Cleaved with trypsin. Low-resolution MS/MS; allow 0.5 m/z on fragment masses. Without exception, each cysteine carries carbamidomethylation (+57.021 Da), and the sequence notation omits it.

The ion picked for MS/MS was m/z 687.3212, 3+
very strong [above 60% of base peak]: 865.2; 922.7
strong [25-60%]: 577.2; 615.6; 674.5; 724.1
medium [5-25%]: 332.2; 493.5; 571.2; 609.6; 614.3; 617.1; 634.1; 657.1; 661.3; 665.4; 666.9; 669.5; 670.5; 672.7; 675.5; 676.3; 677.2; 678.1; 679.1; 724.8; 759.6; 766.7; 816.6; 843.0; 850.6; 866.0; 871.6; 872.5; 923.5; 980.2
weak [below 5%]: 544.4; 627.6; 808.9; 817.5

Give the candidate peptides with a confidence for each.
TDDPNAVDYGEFAHAPGRK
Chance of being right: 0.99

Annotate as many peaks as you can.
665.4 [y6] | 617.1 [y11(2+)] | 674.5 [y12(2+) +D] | 724.1 [y13(2+) +V] | 759.6 [y14(2+) +A] | 816.6 [y15(2+) +N] | 865.2 [y16(2+) +P] | 577.2 [y16(3+)] | 922.7 [y17(2+) +D] | 615.6 [y17(3+)] | 980.2 [y18(2+) +D] | 332.2 [b3 +TDD] | 614.3 [b6 +PNA]

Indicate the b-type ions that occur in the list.
b3 and b6.

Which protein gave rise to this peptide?
Dynamin-related GTPase (CHLRE_05g245950v5, A0A2K3DS62), residues 78 to 96.

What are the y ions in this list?
y6, y11, y12, y13, y14, y15, y16, y17 and y18.